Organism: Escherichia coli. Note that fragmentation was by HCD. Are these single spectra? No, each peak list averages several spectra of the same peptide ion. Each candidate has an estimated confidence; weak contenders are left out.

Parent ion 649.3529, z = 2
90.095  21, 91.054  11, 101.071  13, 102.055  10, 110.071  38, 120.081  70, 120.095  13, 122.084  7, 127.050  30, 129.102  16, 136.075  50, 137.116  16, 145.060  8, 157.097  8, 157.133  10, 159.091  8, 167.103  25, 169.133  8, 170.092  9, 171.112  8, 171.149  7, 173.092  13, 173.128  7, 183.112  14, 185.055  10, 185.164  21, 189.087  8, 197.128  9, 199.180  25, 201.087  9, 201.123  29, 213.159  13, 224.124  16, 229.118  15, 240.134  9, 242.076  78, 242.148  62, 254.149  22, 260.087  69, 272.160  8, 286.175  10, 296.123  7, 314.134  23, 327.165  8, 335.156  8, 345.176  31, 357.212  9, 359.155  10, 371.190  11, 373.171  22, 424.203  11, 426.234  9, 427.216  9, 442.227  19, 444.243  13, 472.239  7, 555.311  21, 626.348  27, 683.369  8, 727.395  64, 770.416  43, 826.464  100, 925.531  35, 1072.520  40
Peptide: GSDLVVTAIAEGR(+10)
Est. probability: 99%
Modifications: a heavy SILAC label on R13
Formula: C48[13C]6H94N12[15N]4O20
Monoisotopic mass: 1296.6913 Da
Cleavages seen: 10 of 12
Protein match: Glutamate synthase [NADPH] small chain (gltD, P09832)
Protein positions: 448-460
Species: Escherichia coli
Fragment assignments:
90.095  21 n/a, 91.054  11 n/a, 101.071  13 n/a, 102.055  10 E immonium, 110.071  38 n/a, 120.081  70 n/a, 120.095  13 n/a, 122.084  7 n/a, 127.050  30 b2-H2O, 129.102  16 n/a, 136.075  50 n/a, 137.116  16 n/a, 145.060  8 b2, 157.097  8 n/a, 157.133  10 n/a, 159.091  8 n/a, 167.103  25 n/a, 169.133  8 n/a, 170.092  9 n/a, 171.112  8 n/a, 171.149  7 n/a, 173.092  13 internal TA, 173.128  7 internal VT-CO, 183.112  14 internal VT-H2O, 185.055  10 n/a, 185.164  21 internal LV-CO, 189.087  8 n/a, 197.128  9 n/a, 199.180  25 n/a, 201.087  9 internal AE, 201.123  29 internal VT, 213.159  13 internal LV, 224.124  16 n/a, 229.118  15 internal DL, 240.134  9 n/a, 242.076  78 b3-H2O, 242.148  62 y2, 254.149  22 internal VTA-H2O, 260.087  69 b3, 272.160  8 internal VTA, 286.175  10 internal TAI, 296.123  7 n/a, 314.134  23 n/a, 327.165  8 n/a, 335.156  8 n/a, 345.176  31 a4, 357.212  9 internal TAIA, 359.155  10 n/a, 371.190  11 y3, 373.171  22 b4, 424.203  11 n/a, 426.234  9 n/a, 427.216  9 n/a, 442.227  19 y4, 444.243  13 a5, 472.239  7 b5, 555.311  21 y5, 626.348  27 y6, 683.369  8 n/a, 727.395  64 y7, 770.416  43 n/a, 826.464  100 y8, 925.531  35 y9, 1072.520  40 n/a